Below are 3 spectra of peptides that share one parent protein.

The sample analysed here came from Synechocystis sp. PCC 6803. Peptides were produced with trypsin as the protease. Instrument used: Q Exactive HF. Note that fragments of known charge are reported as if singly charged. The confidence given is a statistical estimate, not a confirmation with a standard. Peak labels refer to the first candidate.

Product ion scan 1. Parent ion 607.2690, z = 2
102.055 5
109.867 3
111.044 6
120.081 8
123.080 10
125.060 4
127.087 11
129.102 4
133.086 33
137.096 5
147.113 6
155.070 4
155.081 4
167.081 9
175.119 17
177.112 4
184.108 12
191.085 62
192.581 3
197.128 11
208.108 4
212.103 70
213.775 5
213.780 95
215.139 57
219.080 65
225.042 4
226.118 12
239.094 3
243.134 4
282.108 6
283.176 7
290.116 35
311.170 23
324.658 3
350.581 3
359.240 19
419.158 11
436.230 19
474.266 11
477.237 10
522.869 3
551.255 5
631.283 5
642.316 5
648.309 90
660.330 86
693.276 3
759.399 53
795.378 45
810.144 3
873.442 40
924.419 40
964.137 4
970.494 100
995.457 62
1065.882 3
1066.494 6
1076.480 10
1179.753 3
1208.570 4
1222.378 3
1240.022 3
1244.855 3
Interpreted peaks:
175.12,y1 +R
436.23,y3 +NF
551.26,y4 +D
648.31,y5 +P
324.66,y5++
795.38,y6 +F
924.42,y7 +E
995.46,y8 +A
1066.49,y9 +A
219.08,b2 +M(ox)A
290.12,b3 +A
419.16,b4 +E
631.28,y5-NH3
155.08,b2-CH4SO
226.12,b3-CH4SO
191.09,a2
102.06,immonium E
120.08,immonium F
Match: M(ox)AAEFPDNFR
ID confidence: very high

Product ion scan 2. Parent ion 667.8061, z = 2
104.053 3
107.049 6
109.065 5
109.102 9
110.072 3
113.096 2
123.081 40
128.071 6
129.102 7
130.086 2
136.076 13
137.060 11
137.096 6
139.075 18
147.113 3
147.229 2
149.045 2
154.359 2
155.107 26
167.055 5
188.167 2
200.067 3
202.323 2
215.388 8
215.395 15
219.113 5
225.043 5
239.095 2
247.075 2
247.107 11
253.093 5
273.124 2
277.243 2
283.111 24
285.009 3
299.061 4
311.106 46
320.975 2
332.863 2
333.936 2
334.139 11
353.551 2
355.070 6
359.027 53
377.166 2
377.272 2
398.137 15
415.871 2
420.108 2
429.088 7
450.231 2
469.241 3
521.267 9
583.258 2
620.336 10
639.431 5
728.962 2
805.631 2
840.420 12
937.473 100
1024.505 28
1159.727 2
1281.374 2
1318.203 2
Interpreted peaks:
450.23,y4
521.27,y5 +A
620.34,y6 +V
840.42,y8 +GY
937.47,y9 +P
469.24,y9++
1024.51,y10 +S
311.11,b2 +M(ox)Y
398.14,b3 +S
247.11,b2-CH4SO
334.14,b3-CH4SO
283.11,a2
104.05,immonium M
136.08,immonium Y
Match: M(ox)YSPGYVATSSR
ID confidence: very high

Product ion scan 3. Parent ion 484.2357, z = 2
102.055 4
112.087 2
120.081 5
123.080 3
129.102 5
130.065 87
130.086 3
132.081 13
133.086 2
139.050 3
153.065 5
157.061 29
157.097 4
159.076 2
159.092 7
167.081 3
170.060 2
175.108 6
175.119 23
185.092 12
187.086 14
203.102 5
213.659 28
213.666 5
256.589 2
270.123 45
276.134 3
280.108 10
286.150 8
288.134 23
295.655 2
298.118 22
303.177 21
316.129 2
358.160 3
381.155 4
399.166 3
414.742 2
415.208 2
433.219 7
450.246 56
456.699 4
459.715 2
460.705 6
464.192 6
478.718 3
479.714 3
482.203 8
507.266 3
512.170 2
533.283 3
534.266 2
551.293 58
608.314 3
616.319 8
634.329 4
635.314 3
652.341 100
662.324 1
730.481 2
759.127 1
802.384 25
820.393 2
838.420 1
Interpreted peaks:
175.12,y1 +R
303.18,y2 +Q
450.25,y3 +F
551.29,y4 +T
652.34,y5 +T
838.42,y6 +W
316.13,b2 +EW
286.15,y2-NH3
433.22,y3-NH3
533.28,y4-H2O
534.27,y4-NH3
634.33,y5-H2O
635.31,y5-NH3
298.12,b2-H2O
399.17,b3-H2O
102.06,a1
288.13,a2
175.11,int TT-CO
185.09,int TT-H2O
203.10,int TT
276.13,int FQ
112.09,immonium R-NH3
120.08,immonium F
159.09,immonium W
Match: EWTTFQR
ID confidence: very high

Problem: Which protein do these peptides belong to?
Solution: Ferredoxin--NADP reductase (petH, Q55318).

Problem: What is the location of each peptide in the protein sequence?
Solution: MYSPGYVATSSR (1-12), MAAEFPDNFR (318-327), EWTTFQR (394-400).

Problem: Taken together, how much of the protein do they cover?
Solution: covered=29; length=413 residues; coverage=7%